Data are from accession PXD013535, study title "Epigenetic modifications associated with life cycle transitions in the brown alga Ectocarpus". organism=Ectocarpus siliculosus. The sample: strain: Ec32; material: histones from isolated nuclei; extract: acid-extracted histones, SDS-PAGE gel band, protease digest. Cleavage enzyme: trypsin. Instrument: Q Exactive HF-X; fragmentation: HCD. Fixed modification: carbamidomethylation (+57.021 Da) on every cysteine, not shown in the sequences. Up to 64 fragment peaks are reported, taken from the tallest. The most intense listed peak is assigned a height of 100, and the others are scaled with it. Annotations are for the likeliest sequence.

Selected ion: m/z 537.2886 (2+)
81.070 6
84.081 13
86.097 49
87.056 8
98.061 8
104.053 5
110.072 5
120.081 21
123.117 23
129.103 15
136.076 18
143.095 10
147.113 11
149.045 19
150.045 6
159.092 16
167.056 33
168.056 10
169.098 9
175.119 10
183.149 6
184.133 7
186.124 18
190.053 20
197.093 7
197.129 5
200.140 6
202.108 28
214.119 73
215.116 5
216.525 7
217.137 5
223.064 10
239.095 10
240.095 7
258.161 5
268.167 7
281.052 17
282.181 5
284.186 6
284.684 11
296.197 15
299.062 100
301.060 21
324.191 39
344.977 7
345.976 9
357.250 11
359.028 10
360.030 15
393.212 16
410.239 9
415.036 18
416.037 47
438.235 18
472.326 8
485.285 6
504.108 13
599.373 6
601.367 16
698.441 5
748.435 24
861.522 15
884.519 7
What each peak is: 86.097 (L/I immonium), 190.053 (b1), 159.092 (W immonium), 129.103 (y1-H2O), 84.081 (K-NH3 immonium), 357.250 (y3), 147.113 (y1), 884.519 (y7), 599.373 (y5), 104.053 (M immonium), 698.441 (y6)
Possible peptides: {"(ac)-M(ox)WVIEPIK": "fairly confident"}
Modifications: acetylation on the N-terminus and oxidation on M1 | Calculated mass: 1072.5627 Da | Error: -0.1 ppm | Share of listed intensity explained: 16% | Cleavages seen: 5 of 7 | From protein: Uncharacterized protein (Esi_0142_0053, D7FK96) | Neutral mass: 1072.563 Da | Residues the ladder does not order: I4-E5, P6-I7
Probably co-isolated: VNLFEALLR/2 at m/z 537.82, with 175.119 (y1), 214.119 (b2), 472.326 (y4), 601.367 (y5), 748.435 (y6), 861.522 (y7)